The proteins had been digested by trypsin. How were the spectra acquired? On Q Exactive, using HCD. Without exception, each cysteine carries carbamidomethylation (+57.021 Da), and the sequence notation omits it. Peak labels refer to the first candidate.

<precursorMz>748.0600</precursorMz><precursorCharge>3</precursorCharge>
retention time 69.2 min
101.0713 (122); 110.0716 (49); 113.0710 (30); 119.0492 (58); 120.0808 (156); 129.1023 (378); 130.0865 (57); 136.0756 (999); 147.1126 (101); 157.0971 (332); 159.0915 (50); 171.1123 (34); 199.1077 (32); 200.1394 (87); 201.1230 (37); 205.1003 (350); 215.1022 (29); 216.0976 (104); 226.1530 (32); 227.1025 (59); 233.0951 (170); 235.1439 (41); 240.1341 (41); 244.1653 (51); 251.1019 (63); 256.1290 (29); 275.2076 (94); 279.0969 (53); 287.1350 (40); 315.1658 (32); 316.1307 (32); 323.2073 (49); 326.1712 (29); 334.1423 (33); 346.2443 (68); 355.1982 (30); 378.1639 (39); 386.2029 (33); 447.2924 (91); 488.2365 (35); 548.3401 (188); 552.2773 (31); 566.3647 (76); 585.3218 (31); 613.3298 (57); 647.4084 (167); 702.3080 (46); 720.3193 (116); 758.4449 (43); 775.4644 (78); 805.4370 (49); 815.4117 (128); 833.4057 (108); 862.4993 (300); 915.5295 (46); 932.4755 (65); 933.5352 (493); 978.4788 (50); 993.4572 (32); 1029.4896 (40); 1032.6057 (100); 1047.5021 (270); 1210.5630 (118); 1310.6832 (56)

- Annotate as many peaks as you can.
  - 101.07: immonium Q
- 129.10: y1-H2O
- 130.09: y1-NH3
- 136.08: immonium Y
- 147.11: y1
- 171.11: VA internal
- 200.14: AK internal
- 201.12: VT internal
- 205.10: a2
- 215.10: VD internal
- 216.10: SQ internal
- 233.10: b2
- 251.10: DY-CO internal
- 275.21: y2
- 279.10: DY internal
- 287.14: b5-H2O^2+
- 315.17: SQV internal
- 316.13: b3-H2O
- 334.14: b3
- 346.24: y3
- 378.16: VDY internal
- 386.20: VASQ internal
- 447.29: y4
- 488.24: TEKE internal
- 548.34: y5
- 647.41: y6
- 702.31: b6-H2O
- 720.32: b6
- 758.44: y7-NH3
- 775.46: y7
- 833.41: b7
- 862.50: y8
- 915.53: y9-H2O
- 932.48: b8
- 933.54: y9
- 1029.49: b9-H2O
- 1032.61: y10
- 1047.50: b9
- 1210.56: b10
- 1310.68: y12

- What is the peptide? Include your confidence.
  TMTEKEIVDYVASQVTTAKK, 99%

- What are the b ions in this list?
  b2, b3, b6, b7, b8, b9 and b10.

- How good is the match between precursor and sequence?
  Error in ppm: +0.9 (calculated m/z 748.0594).

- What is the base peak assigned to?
  That peak, m/z 136.0756, is immonium Y: the immonium ion of tyrosine.

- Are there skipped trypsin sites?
  2 found, after K5 and K19.